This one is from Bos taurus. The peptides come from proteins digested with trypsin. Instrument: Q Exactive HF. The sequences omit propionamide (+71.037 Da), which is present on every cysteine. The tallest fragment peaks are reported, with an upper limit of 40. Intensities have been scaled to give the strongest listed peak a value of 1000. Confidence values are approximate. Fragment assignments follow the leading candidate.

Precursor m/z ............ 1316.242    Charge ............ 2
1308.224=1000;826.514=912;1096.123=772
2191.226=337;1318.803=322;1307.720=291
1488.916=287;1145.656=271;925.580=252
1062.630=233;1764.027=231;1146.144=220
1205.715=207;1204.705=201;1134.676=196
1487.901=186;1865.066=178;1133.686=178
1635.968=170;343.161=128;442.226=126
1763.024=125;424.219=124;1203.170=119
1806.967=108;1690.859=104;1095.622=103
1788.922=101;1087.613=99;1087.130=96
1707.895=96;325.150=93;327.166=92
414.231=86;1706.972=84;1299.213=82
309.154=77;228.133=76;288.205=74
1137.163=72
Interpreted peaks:
m/z 228.13: b2
m/z 288.21: y2
m/z 309.15: int. PTQ-H2O
m/z 325.15: b3-H2O
m/z 327.17: int. PTQ
m/z 343.16: b3
m/z 414.23: a4
m/z 424.22: b4-H2O
m/z 442.23: b4
m/z 826.51: y7
m/z 925.58: y8
m/z 1062.63: y9
m/z 1095.62: y21^2
m/z 1133.69: y10
m/z 1204.71: y11
m/z 1205.72: y11+i
m/z 1307.72: parent-NH3^2
m/z 1487.90: y14
m/z 1488.92: y14+i
m/z 1763.02: y17
m/z 1764.03: y17+i
m/z 1788.92: b18-NH3
Possible peptides:
#1 QVDVPTQTGAFGILAAHVPTLQVLR [90%]
Calculated monoisotopic mass: 2630.4544 Da | Cleavages seen: 11 of 24 | Protein: ATP synthase F(1) complex subunit delta, mitochondrial (ATP5F1D, P05630) | Residues: 57-81 | Taxon: Bos taurus